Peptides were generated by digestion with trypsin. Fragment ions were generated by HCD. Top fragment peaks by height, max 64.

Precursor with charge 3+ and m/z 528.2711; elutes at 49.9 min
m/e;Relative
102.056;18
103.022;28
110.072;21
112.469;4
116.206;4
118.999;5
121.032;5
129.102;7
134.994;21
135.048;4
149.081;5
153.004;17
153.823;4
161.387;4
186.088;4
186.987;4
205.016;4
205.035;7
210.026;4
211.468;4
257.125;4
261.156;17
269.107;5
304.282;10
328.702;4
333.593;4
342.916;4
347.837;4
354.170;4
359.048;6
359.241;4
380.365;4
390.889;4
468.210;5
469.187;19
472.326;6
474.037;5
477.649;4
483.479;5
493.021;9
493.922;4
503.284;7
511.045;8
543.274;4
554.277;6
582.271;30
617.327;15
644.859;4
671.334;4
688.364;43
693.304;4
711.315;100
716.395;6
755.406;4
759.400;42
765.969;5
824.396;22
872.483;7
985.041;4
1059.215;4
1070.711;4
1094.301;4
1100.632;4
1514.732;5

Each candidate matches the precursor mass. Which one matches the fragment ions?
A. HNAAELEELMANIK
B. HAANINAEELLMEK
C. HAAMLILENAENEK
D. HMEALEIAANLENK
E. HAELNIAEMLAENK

D = HMEALEIAANLENK.

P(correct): 99%
Interpreted peaks:
261.156	y2
503.284	y4
617.327	y5
688.364	y6
759.400	y7
872.483	y8
269.107	b2
469.187	b4
582.271	b5
711.315	b6
824.396	b7
129.102	y1-H2O
671.334	y6-NH3
693.304	b6-H2O
554.277	a5
186.088	AN internal
257.125	AAN internal
102.056	imm. E
110.072	imm. H